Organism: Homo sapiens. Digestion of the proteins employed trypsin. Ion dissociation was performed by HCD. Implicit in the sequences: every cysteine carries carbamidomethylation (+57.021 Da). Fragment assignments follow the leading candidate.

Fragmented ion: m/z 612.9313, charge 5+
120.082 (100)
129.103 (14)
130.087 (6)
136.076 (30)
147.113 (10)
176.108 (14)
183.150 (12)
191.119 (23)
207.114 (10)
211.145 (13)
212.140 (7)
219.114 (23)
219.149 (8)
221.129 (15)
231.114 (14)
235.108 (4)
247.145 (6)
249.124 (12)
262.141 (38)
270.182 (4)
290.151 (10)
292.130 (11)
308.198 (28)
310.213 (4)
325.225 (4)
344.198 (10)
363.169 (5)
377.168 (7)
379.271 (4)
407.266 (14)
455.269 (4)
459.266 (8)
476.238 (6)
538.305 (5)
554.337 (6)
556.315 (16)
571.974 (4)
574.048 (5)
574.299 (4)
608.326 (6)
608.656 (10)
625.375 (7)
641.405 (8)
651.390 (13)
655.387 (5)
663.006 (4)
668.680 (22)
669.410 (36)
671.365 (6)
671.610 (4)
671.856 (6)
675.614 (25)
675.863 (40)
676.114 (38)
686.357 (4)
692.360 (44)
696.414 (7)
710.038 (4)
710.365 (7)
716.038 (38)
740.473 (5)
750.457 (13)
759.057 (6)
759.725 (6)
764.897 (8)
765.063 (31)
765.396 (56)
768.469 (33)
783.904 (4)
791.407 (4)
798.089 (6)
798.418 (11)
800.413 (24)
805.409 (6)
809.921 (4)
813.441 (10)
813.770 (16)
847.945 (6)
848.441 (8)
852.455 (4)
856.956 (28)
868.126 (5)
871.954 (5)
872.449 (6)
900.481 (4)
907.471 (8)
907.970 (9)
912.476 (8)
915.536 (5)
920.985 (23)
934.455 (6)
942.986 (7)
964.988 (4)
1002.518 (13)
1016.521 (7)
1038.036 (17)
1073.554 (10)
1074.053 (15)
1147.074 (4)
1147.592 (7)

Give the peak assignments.
y1+ +K = 147.113, y2+ +D = 262.141, y3+ +D = 377.168, y4+ +V = 476.238, y7+ +NSK = 805.409, y8+ +E = 934.455, y12++ = 764.897, y13++ +A = 800.413, y14++ +L = 856.956, y15++ +Q = 920.985, y16++ +Y = 1002.518, y16+++ = 668.680, y17++ +A = 1038.036, y17+++ = 692.360, y18++ +A = 1073.554, y18+++ = 716.038, y19+++ +F = 765.063, y20+++ +V = 798.089, y22+++ +PL = 868.126, y23+++ +P = 900.481, b2+ +FT = 249.124, b4+ +LP = 459.266, b5+ +P = 556.315, b7+ +LV = 768.469, b8+ +F = 915.536, y1-H2O+ = 129.103, y1-NH3+ = 130.087, y13-H2O++ = 791.407, y14-H2O++ = 847.945, y14-NH3++ = 848.441, y15-NH3++ = 912.476, b2-H2O+ = 231.114, b3-H2O+ = 344.198, b5-H2O+ = 538.305, b6-H2O+ = 651.390, b7-H2O+ = 750.457, a2+ = 221.129, a7+ = 740.473, internal LP-CO = 183.150, internal FA-CO = 191.119, internal AY-CO = 207.114, internal LP = 211.145, internal FA = 219.114, internal VF-CO = 219.149, internal AY = 235.108, internal VF = 247.145, internal FAA = 290.151, internal YQ = 292.130, internal LPP = 308.198, internal PLV = 310.213, internal AYQ = 363.169, internal PPLV = 407.266, internal PPLVF = 554.337, internal PPLVFA = 625.375, imm. F = 120.082, imm. Y = 136.076, y19+++ iso1 = 765.396, y20+++ iso1 = 798.418, y18++ iso1 = 1074.053

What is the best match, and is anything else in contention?
FTLPPLVFAAYQLAFRYKENSKVDDK
Assignment confidence: 99%
Alternative assignments: -

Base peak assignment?
The peak at m/z 120.082 is the ion imm. F, which here means the immonium ion of phenylalanine.

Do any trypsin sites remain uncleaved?
3 found, after R16, K18 and K22.

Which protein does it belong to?
Vacuolar protein sorting-associated protein 35 (VPS35, Q96QK1), residues 527 to 552.